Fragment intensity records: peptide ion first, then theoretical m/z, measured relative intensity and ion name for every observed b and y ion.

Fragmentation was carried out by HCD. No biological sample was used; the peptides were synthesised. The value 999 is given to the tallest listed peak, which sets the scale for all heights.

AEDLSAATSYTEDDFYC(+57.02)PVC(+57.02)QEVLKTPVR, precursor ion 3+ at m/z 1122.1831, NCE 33
175.119 ... 233 y1
201.087 ... 237 b2
316.114 ... 999 b3
371.240 ... 432 y3
429.198 ... 96 b4
472.288 ... 445 y4
600.383 ... 222 y5
713.467 ... 93 y6
793.413 ... 113 y13²⁺
812.535 ... 152 y7
941.578 ... 111 y8
1178.551 ... 106 y19²⁺
1229.667 ... 229 y10
1260.083 ... 97 y20²⁺
1303.599 ... 103 y21²⁺
1425.788 ... 700 y12
1585.819 ... 293 y13
1748.882 ... 83 y14

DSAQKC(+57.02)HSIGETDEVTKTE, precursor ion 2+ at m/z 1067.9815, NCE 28
203.066 ... 29 b2
249.108 ... 64 y2
274.103 ... 34 b3
377.203 ... 413 y3
402.162 ... 159 b4
478.251 ... 465 y4
530.257 ... 58 b5
577.319 ... 124 y5
690.288 ... 159 b6
706.362 ... 187 y6
715.304 ... 70 b13²⁺
779.826 ... 223 b14²⁺
821.389 ... 50 y7
827.346 ... 274 b7
829.360 ... 327 b15²⁺
867.404 ... 134 y15²⁺
879.884 ... 305 b16²⁺
914.378 ... 127 b8
922.436 ... 149 y8
931.433 ... 69 y16²⁺
943.931 ... 794 b17²⁺
966.952 ... 137 y17²⁺
994.455 ... 999 b18²⁺
1010.468 ... 707 y18²⁺
1027.463 ... 372 b9
1051.479 ... 52 y9
1084.484 ... 64 b10
1108.500 ... 271 y10
1213.527 ... 85 b11
1221.584 ... 62 y11
1308.617 ... 133 y12
1429.601 ... 71 b13
1445.675 ... 36 y13

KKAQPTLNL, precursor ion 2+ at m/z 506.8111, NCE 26
132.102 ... 188 y1
246.145 ... 635 y2
257.197 ... 74 b2
327.700 ... 50 b6²⁺
328.234 ... 59 b3
359.229 ... 94 y3
384.242 ... 132 b7²⁺
441.264 ... 726 b8²⁺
456.293 ... 533 b4
553.346 ... 48 b5
557.329 ... 713 y5
654.393 ... 223 b6
685.388 ... 73 y6
756.425 ... 29 y7
767.477 ... 999 b7
881.520 ... 329 b8
884.520 ... 107 y8

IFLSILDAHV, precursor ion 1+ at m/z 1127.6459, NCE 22
255.145 ... 231 y2
326.182 ... 209 y3
441.209 ... 249 y4
461.276 ... 42 b4
554.293 ... 287 y5
574.360 ... 110 b5
667.377 ... 103 y6
687.444 ... 49 b6
754.409 ... 84 y7
802.471 ... 218 b7
867.493 ... 76 y8
873.508 ... 309 b8
1010.567 ... 999 b9

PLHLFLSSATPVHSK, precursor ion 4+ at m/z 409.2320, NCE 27
147.113 ... 62 y1
211.144 ... 52 b2
234.145 ... 165 y2
284.166 ... 532 y5²⁺
304.681 ... 145 b5²⁺
334.690 ... 175 y6²⁺
348.203 ... 194 b3
361.223 ... 93 b6²⁺
371.204 ... 345 y3
457.241 ... 101 y9²⁺
461.287 ... 296 b4
470.272 ... 115 y4
567.325 ... 999 y5
608.355 ... 367 b5
668.373 ... 157 y6
721.440 ... 94 b6
739.410 ... 109 y7
895.504 ... 87 b8

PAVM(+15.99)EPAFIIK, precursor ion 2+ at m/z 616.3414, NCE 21
147.113 ... 705 y1
169.097 ... 786 b2
260.197 ... 628 y2
268.166 ... 745 b3
415.201 ... 440 b4
532.296 ... 999 y9²⁺
544.244 ... 375 b5
567.815 ... 390 y10²⁺
688.439 ... 480 y6
712.333 ... 155 b7
817.482 ... 534 y7
859.402 ... 285 b8
964.517 ... 679 y8
972.486 ... 518 b9
1063.586 ... 619 y9
1085.570 ... 364 b10

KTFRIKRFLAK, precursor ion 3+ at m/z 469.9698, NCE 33
147.113 ... 142 y1
218.150 ... 44 y2
465.803 ... 21 b7²⁺
478.302 ... 12 y4
539.338 ... 28 b8²⁺
589.880 ... 159 y9²⁺
595.880 ... 53 b9²⁺
631.398 ... 303 b10²⁺
634.404 ... 17 y5
640.404 ... 999 y10²⁺
646.404 ... 38 b5
762.498 ... 9 y6
875.583 ... 21 y7

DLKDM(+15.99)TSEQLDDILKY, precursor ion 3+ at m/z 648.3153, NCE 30
182.081 ... 611 y1
229.118 ... 435 b2
310.141 ... 43 b5²⁺
310.176 ... 999 y2
357.213 ... 43 b3
360.665 ... 92 b6²⁺
404.181 ... 60 b7²⁺
423.260 ... 359 y3
440.245 ... 62 y7²⁺
468.703 ... 147 b8²⁺
472.240 ... 43 b4
504.274 ... 63 y8²⁺
532.732 ... 223 b9²⁺
536.344 ... 151 y4
589.274 ... 135 b10²⁺
619.276 ... 193 b5
646.787 ... 50 b11²⁺
651.371 ... 271 y5
704.301 ... 213 b12²⁺
720.323 ... 311 b6
760.843 ... 54 b13²⁺
766.398 ... 873 y6
807.355 ... 180 b7
857.914 ... 109 y14²⁺
879.482 ... 594 y7
936.398 ... 243 b8
1007.541 ... 260 y8
1064.456 ... 277 b9
1136.583 ... 149 y9
1177.541 ... 22 b10
1223.615 ... 32 y10
1292.568 ... 20 b11
1324.663 ... 14 y11
1407.594 ... 103 b12
1520.678 ... 36 b13
1633.763 ... 24 b14

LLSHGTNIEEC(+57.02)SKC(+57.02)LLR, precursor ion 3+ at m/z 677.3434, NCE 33
175.119 ... 532 y1
227.175 ... 299 b2
288.203 ... 111 y2
314.207 ... 43 b3
345.210 ... 27 y5²⁺
362.193 ... 43 b7²⁺
388.726 ... 49 y6²⁺
401.287 ... 134 y3
451.266 ... 45 b4
468.741 ... 293 y7²⁺
508.288 ... 44 b5
533.263 ... 211 y8²⁺
561.318 ... 565 y4
597.784 ... 98 y9²⁺
654.326 ... 149 y10²⁺
689.413 ... 196 y5
711.347 ... 153 y11²⁺
723.378 ... 363 b7
761.871 ... 181 y12²⁺
776.445 ... 549 y6
790.382 ... 999 y13²⁺
836.462 ... 205 b8
858.911 ... 489 y14²⁺
902.427 ... 543 y15²⁺
936.475 ... 531 y7
965.505 ... 164 b9
1065.518 ... 458 y8
1094.548 ... 128 b10
1194.561 ... 388 y9
1579.757 ... 46 y13

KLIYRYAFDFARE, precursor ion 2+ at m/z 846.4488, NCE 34
148.060 ... 94 y1
242.186 ... 127 b2
304.162 ... 78 y2
355.270 ... 98 b3
375.199 ... 67 y3
518.334 ... 45 b4
522.267 ... 999 y4
585.819 ... 86 b9²⁺
637.294 ... 70 y5
669.317 ... 31 y10²⁺
674.435 ... 92 b5
694.872 ... 38 b11²⁺
772.922 ... 75 b12²⁺
784.362 ... 56 y6
855.400 ... 149 y7

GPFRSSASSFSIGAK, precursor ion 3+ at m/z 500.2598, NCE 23
147.113 ... 20 y1
155.081 ... 34 b2
218.150 ... 7 y2
229.629 ... 7 b4²⁺
275.171 ... 43 y3
311.682 ... 61 y6²⁺
316.661 ... 28 b6²⁺
352.180 ... 113 b7²⁺
355.198 ... 62 y7²⁺
388.255 ... 46 y4
395.696 ... 82 b8²⁺
398.714 ... 70 y8²⁺
434.232 ... 8 y9²⁺
439.212 ... 46 b9²⁺
458.251 ... 35 b4
475.287 ... 208 y5
512.746 ... 21 b10²⁺
545.283 ... 14 b5
556.262 ... 17 b11²⁺
599.315 ... 999 y12²⁺
622.356 ... 224 y6
632.315 ... 40 b6
641.315 ... 7 b13²⁺
672.849 ... 274 y13²⁺
703.352 ... 150 b7
709.388 ... 205 y7
721.375 ... 20 y14²⁺
790.384 ... 70 b8
796.420 ... 148 y8
867.457 ... 24 y9
877.416 ... 56 b9
1041.521 ... 6 y11